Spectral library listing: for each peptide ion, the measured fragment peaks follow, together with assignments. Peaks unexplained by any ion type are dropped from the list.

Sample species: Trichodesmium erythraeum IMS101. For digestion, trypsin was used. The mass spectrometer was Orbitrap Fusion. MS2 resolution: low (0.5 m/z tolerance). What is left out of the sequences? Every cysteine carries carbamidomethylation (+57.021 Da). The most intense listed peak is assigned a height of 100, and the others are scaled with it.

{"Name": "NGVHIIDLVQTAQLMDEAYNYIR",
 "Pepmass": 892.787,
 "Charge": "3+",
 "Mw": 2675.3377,
 "ions": [[175.18, 15, "y1"], [408.20, 26, "b4"], [451.22, 15, "y3"], [521.26, 34, "b5"], [522.27, 14, "b5 isotope"], [565.32, 27, "y4"], [566.30, 13, "y4 isotope"], [586.78, 22, "b11-H2O^2+"], [634.33, 28, "b6"], [728.34, 41, "y5"], [729.35, 21, "y5 isotope"], [749.36, 54, "b7"], [750.41, 26, "b7 isotope"], [799.40, 50, "y6"], [800.38, 29, "y6 isotope"], [845.46, 13, "b8-NH3"], [862.46, 100, "b8"], [863.46, 58, "b8 isotope"], [928.43, 45, "y7"], [929.47, 34, "y7 isotope"], [961.52, 80, "b9"], [962.51, 46, "b9 isotope"], [1043.44, 66, "y8"], [1044.45, 50, "y8 isotope"], [1089.56, 18, "b10"], [1090.59, 15, "b10 isotope"], [1174.49, 90, "y9"], [1175.47, 72, "y9 isotope"], [1287.54, 40, "y10"], [1288.53, 37, "y10 isotope"], [1398.59, 17, "y11-NH3"], [1399.59, 14, "y11-NH3 isotope"], [1415.66, 15, "y11"]]}
Est. probability: 0.99

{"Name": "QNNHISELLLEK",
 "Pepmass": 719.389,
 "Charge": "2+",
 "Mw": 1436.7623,
 "ions": [[129.10, 54, "y1-H2O"], [147.12, 100, "y1"], [276.16, 92, "y2"], [389.24, 89, "y3"], [477.15, 88, "b4-NH3"], [589.26, 51, "b5-H2O"], [590.30, 58, "b5-NH3"], [710.31, 52, "p-H2O^2+"], [805.32, 44, "b7-H2O"], [823.31, 51, "b7"], [831.40, 71, "y7"], [936.42, 66, "b8"]]}
Est. probability: 0.99

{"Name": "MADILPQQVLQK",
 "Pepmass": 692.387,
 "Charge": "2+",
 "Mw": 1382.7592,
 "ions": [[147.11, 4, "y1"], [175.11, 11, "a2"], [203.10, 10, "b2"], [300.15, 8, "b3-H2O"], [318.15, 70, "b3"], [388.26, 8, "y3"], [403.22, 26, "a4"], [413.21, 5, "b4-H2O"], [420.73, 5, "y7^2+"], [431.19, 18, "b4"], [487.28, 8, "y4"], [516.24, 5, "a5"], [598.33, 6, "y5-NH3"], [615.38, 7, "y5"], [743.41, 5, "y6"], [823.44, 6, "y7-NH3"], [840.47, 100, "y7"], [841.50, 32, "y7 isotope"], [953.54, 17, "y8"], [954.53, 6, "y8 isotope"]]}
Est. probability: 0.99

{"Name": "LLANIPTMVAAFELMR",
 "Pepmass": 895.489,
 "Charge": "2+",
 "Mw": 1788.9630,
 "ions": [[175.14, 6, "y1"], [199.16, 14, "a2"], [227.16, 17, "b2"], [298.08, 8, "b3"], [384.27, 12, "a4"], [395.15, 5, "b4-NH3"], [412.16, 20, "b4"], [419.21, 10, "y3"], [497.34, 7, "a5"], [525.34, 9, "b5"], [766.43, 8, "y6"], [837.44, 14, "y7"], [1168.50, 7, "y10"], [1169.53, 6, "y10 isotope"], [1248.56, 6, "y11-NH3"], [1265.57, 100, "y11"]]}
Est. probability: 0.99

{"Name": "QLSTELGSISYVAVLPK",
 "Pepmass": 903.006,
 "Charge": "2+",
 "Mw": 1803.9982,
 "ions": [[214.13, 63, "a2"], [242.15, 38, "b2"], [244.15, 100, "y2"], [312.10, 40, "b3-NH3"], [329.16, 34, "b3"], [357.16, 54, "y3"], [527.37, 33, "y5"], [876.49, 34, "y8"], [1133.68, 43, "y11"], [1246.70, 35, "y12"]]}
Est. probability: 0.99